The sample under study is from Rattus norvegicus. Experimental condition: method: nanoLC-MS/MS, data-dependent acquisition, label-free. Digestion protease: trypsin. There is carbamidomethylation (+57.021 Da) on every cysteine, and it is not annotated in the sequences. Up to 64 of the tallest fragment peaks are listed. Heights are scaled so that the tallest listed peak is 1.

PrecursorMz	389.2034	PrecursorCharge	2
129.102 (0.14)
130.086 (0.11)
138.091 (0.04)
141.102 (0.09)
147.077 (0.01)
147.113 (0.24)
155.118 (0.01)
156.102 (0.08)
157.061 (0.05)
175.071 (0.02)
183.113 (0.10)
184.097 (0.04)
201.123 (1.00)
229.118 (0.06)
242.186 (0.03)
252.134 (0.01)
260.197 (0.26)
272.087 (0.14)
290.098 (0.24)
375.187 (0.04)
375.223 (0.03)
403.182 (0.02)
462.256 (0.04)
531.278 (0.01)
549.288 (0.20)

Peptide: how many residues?
7 residues in total.

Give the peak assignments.
* 147.11 = y1+ +K
* 260.20 = y2+ +I
* 375.22 = y3+ +D
* 462.26 = y4+ +S
* 549.29 = y5+ +S
* 229.12 = b2+ +DL
* 403.18 = b4+ +SS
* 129.10 = y1-H2O+
* 130.09 = y1-NH3+
* 242.19 = y2-H2O+
* 531.28 = y5-H2O+
* 201.12 = a2+
* 375.19 = a4+
* 147.08 = internal SS-CO
* 157.06 = internal SS-H2O
* 175.07 = internal SS
* 272.09 = internal SSD-H2O
* 290.10 = internal SSD

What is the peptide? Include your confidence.
* DLSSDIK (99%)